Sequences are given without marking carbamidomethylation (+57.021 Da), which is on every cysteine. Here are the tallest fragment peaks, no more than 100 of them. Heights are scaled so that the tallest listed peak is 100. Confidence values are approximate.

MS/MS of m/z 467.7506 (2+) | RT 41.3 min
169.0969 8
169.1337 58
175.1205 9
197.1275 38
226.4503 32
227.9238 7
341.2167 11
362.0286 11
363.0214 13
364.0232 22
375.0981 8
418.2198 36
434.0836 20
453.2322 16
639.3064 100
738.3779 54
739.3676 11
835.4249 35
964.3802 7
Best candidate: VPVWFMR
Assignment confidence: near certain, 99%
Competing matches: none
Mods: none
Formula: C46H67N11O8S
Theoretical neutral mass: 933.4895 Da
Matched intensity: 70%
Cleavages seen: 5 of 6
Order taken from the database: F5-M6
Annotated peaks: y1+ 175.1205, y3+ 453.2322, y4+ 639.3064, y5+ 738.3779, y6+ 835.4249, y6++ 418.2198, b2+ 197.1275, a2+ 169.1337

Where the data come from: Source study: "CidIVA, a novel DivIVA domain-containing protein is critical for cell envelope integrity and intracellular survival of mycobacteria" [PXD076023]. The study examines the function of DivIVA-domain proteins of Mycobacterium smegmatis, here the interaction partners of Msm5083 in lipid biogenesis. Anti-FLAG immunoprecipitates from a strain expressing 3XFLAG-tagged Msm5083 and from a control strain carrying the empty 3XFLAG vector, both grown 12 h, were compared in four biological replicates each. Recorded for this sample: organism: Mycobacterium smegmatis; material: cell lysate immunoprecipitate; treatment: anti-FLAG pull-down; time: 12 h growth. The proteins were cleaved with trypsin. Peptides were fragmented with HCD and the spectra were recorded on orbitrap.